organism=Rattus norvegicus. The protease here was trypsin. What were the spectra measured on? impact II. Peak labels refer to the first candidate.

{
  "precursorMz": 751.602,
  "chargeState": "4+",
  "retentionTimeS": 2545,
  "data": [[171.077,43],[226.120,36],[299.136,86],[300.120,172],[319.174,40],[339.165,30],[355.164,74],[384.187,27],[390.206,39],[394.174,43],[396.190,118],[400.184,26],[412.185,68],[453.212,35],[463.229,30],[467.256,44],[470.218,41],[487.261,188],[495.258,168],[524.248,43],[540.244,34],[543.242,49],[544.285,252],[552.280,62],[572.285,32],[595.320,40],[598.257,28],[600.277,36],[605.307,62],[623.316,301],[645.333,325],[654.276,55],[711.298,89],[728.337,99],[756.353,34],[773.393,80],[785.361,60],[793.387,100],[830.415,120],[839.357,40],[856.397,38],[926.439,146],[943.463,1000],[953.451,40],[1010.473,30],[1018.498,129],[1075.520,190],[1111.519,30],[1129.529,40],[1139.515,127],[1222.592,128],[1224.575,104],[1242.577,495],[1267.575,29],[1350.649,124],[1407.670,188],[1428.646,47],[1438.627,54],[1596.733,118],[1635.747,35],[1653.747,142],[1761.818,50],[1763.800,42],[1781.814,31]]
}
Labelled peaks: y3 +GSR = 319.174, y5 +PA = 487.261, y6 +G = 544.285, y7 +T = 645.333, y8 +Q = 773.393, y9 +G = 830.415, y10 +P[Oxidation] = 943.463, y12 +GE = 1129.529, y13 +P[Oxidation] = 1242.577, y15 +GE = 1428.646, y17 +PA = 1596.733, y18 +G = 1653.747, y19 +Q = 1781.814, b5 = 396.190, b6 +V = 495.258, b7 +G = 552.280, b8 +A = 623.316, b10 +P[Oxidation]G = 793.387, b12 +PQ = 1018.498, b13 +G = 1075.520, b14 +F = 1222.592, b15 +Q = 1350.649, b16 +G = 1407.670, b20 = 1761.818, y10-NH3 = 926.439, y10-H2O++ = 463.229, y12-H2O = 1111.519, y13-H2O = 1224.575, y18-H2O = 1635.747, y19-H2O = 1763.800, b8-H2O = 605.307, a8 = 595.320, int(P[Oxidation]G) = 171.077, int(PQ) = 226.120, int(P[Oxidation]GQ) = 299.136, int(GEP[Oxidation]) = 300.120, int(PP[Oxidation]GA) = 339.165, int(PAGE) = 355.164, int(QTGP) = 384.187, int(P[Oxidation]GQT) = 400.184, int(P[Oxidation]GPQG) = 453.212, int(P[Oxidation]GPQGF) = 600.277
Interpretation: GPP[Oxidation]GAVGAP[Oxidation]GPQGFQGPAGEP[Oxidation]GEP[Oxidation]GQTGPAGSR
Estimated confidence: unlikely
Could also be: GP[Oxidation]PGAVGAP[Oxidation]GPQGFQGPAGEP[Oxidation]GEP[Oxidation]GQTGPAGSR - unlikely
Same sequence; the site is what is uncertain.